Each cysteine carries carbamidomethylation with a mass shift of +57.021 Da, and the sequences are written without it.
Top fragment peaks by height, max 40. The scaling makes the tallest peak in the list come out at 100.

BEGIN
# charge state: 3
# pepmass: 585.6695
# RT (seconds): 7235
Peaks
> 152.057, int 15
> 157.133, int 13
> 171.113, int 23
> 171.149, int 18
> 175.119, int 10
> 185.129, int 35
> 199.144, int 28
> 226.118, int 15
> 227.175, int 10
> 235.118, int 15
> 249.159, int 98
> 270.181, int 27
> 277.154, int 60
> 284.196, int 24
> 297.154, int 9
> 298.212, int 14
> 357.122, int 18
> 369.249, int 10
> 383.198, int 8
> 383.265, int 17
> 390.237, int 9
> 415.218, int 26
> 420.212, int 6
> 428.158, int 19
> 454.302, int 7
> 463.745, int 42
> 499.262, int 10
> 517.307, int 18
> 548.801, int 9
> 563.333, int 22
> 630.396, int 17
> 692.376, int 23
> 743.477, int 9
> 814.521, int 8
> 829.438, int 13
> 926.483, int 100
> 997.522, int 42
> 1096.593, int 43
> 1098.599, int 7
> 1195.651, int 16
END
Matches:
1. YLLAVVVAPHEGALFR (confident, 99%)
Formula: C84H131N21O20 | Calculated mass: 1753.9879 Da | Precursor mass error: -0.7 ppm | Matched intensity: 83% | Backbone bonds with an ion: 10 of 15 | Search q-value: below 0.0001 | Organism: Cupriavidus metallidurans | Stretches of unproven order: Y1-L2, A4-V5, G12-F15
Ion assignments:
- 926.483: y8
- 249.159: a2
- 277.154: b2
- 1096.593: y10
- 997.522: y9
- 463.745: y8^2
- 185.129: int. LA
- 199.144: int. VV
- 270.181: int. AVV
- 415.218: y7^2
- 284.196: int. LAV
- 171.113: int. AV
- 692.376: y6
- 563.333: y5
- 171.149: int. VV-CO
- 383.265: int. LAVV
- 1195.651: y11
- 235.118: int. PH
- 298.212: int. LLA
- 157.133: int. LA-CO
- 829.438: y7
- 175.119: y1
- 227.175: int. LL
- 369.249: int. AVVV
- 499.262: y9^2
- 390.237: b3
- 548.801: y10^2

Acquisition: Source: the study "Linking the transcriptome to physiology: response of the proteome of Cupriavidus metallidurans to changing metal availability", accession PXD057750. Derived from Cupriavidus metallidurans CH34. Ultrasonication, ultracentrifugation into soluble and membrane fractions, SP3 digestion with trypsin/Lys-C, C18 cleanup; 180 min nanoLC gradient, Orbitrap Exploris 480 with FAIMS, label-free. Experimental condition: medium: Tris-buffered mineral salt medium with sodium gluconate. Proteolytic enzyme: trypsin. Mass spectrometer Orbitrap Exploris 480, fragmentation HCD.